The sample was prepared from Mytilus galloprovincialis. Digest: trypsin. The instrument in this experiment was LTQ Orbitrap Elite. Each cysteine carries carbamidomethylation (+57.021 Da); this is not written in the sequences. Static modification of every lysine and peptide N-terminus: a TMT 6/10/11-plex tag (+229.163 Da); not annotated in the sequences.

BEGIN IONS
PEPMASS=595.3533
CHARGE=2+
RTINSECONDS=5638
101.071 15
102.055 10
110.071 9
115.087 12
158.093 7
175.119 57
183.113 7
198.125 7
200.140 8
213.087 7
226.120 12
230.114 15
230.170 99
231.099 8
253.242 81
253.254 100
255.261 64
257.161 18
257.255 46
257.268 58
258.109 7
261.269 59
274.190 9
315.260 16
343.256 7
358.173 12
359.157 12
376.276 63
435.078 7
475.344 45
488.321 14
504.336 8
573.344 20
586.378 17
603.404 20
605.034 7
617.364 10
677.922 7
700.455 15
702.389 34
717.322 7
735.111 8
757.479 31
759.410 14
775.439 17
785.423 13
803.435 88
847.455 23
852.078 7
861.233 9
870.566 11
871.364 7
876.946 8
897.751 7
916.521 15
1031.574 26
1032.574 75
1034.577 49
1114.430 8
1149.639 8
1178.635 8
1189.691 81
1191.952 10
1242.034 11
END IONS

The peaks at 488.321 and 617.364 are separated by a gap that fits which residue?
Gap: 129.043 | Match: glutamate (E) | Residue mass: 129.043

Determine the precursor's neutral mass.
Mass (neutral) 1188.692 Da, computed as (m/z − 1.00728) × 2.

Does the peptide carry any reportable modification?
Modifications to report: none.

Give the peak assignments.
175.12 -> y1 +R | 274.19 -> y2 +V | 488.32 -> y4 +TI | 617.36 -> y5 +E | 847.46 -> y7 +TE | 343.26 -> b1 +L | 573.34 -> b3 +TE | 702.39 -> b4 +E | 803.44 -> b5 +T | 916.52 -> b6 +I | 158.09 -> y1-NH3 | 257.16 -> y2-NH3 | 785.42 -> b5-H2O | 315.26 -> a1 | 775.44 -> a5 | 102.06 -> E immonium | 230.17 -> cleaved tag

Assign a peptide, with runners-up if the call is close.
{"LTEETIVR": "99%"}

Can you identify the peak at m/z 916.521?
m/z 916.521 is due to b6, that is, the first 6 residues (LTEETI), charge 1+.

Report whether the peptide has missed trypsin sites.
The peptide contains none.